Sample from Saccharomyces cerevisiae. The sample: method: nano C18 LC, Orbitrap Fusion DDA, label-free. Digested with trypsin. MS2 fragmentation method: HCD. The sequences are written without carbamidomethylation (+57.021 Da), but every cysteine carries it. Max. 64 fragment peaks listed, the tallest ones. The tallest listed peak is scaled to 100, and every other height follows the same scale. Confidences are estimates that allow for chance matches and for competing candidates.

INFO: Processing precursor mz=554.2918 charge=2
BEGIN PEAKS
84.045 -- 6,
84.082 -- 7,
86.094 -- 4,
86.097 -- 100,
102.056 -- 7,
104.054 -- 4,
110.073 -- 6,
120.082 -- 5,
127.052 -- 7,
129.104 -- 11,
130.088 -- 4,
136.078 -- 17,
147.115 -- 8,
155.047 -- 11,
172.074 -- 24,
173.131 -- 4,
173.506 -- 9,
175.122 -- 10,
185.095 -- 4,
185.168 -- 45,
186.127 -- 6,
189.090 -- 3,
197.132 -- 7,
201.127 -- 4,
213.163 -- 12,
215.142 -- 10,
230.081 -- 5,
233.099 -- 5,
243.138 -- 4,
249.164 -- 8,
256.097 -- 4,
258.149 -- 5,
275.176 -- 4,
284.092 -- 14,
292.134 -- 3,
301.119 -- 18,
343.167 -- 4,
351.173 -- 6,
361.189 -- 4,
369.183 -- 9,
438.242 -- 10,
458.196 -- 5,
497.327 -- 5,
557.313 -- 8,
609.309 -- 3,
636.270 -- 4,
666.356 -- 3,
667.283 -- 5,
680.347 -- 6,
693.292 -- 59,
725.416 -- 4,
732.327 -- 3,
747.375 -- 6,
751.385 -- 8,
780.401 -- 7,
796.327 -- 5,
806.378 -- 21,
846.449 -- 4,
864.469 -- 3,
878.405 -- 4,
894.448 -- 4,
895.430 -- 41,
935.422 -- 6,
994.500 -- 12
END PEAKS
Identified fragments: 147.115 is y1 +K, 275.176 is y2 +Q, 438.242 is y3 +Y, 666.356 is y5 +LD, 780.401 is y6 +N, 895.430 is y7 +D, 994.500 is y8 +V, 213.163 is b2 +IV, 129.104 is y1-H2O, 130.088 is y1-NH3, 258.149 is y2-NH3, 878.405 is y7-NH3, 185.168 is a2, 230.081 is internal DN, 292.134 is internal YQ, 343.167 is internal DNL, 458.196 is internal DNLD, 84.045 is immonium Q-NH3, 84.082 is immonium K-NH3, 86.097 is immonium L/I, 136.078 is immonium Y
Best hit: IVDNLDYQK, probability 99%
Modified residues: none; Elemental formula: C49H78N12O17; Calculated monoisotopic mass: 1106.5608 Da; Intensity explained: 47%; Cleavages seen: 7 of 8; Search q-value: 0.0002; Source protein: CCR4-associated factor 16 (CAF16, P43569); Location: 227-235; Residues whose order the peaks leave open: L5-D6